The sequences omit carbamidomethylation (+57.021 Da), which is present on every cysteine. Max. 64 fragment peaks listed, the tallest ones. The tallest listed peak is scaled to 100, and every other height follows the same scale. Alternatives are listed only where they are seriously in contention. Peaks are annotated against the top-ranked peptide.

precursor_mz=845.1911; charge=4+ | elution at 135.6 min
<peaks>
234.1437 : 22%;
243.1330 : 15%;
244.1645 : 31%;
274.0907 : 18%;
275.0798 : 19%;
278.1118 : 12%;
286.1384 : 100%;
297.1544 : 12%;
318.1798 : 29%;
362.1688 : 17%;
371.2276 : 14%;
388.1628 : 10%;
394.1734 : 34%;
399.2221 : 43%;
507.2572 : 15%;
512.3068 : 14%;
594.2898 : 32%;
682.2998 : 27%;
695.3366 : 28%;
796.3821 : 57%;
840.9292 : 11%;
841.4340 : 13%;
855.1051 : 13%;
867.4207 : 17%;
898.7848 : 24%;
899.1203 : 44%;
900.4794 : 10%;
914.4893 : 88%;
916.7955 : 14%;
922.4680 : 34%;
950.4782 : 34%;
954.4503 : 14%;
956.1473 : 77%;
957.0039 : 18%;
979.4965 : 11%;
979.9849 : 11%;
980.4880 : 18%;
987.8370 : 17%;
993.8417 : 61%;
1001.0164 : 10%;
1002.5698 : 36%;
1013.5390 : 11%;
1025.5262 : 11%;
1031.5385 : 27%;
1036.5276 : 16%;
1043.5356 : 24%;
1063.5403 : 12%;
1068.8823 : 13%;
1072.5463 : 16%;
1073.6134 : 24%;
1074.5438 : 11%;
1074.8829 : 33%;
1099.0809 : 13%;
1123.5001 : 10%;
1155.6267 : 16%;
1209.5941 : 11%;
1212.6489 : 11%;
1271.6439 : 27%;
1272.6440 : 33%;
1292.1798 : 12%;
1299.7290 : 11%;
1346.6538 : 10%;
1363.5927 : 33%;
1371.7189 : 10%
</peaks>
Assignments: 234.1437 is y2+, 394.1734 is y3+, 507.2572 is y4+, 594.2898 is y5+, 695.3366 is y6+, 796.3821 is y7+, 867.4207 is y8+, 954.4503 is y9+, 840.9292 is y15++, 855.1051 is y23+++, 898.7848 is y24+++, 922.4680 is y25+++, 956.1473 is y26+++, 993.8417 is y27+++, 1031.5385 is y28+++, 1074.5438 is y29+++, 286.1384 is b3+, 399.2221 is b4+, 512.3068 is b5+, 1099.0809 is b20++, 1212.6489 is b22++, 371.2276 is a4+, 243.1330 is internal EI, 841.4340 is y15++ M+1, 899.1203 is y24+++ M+1, 1074.8829 is y29+++ M+1
Peptide candidates: {"GVEILTAMSRPVQLSDRETLLNSATTSLCSK": "99%"}
Error: +0.7 ppm
Matched intensity: 51%
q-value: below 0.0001
Protein match: T-complex protein 1 subunit delta (CCT4, A0A671TEU4)
Position in protein: 146-176
Species: Sparus aurata
Stretches of unproven order: G1-V2, S9-D16, R17-L20, L21-N22, S30-K31

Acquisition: The biological material was derived from Sparus aurata. The sample: material: skin mucus; treatment: hypoxia. Proteolytic enzyme: trypsin. Which instrument? Q Exactive.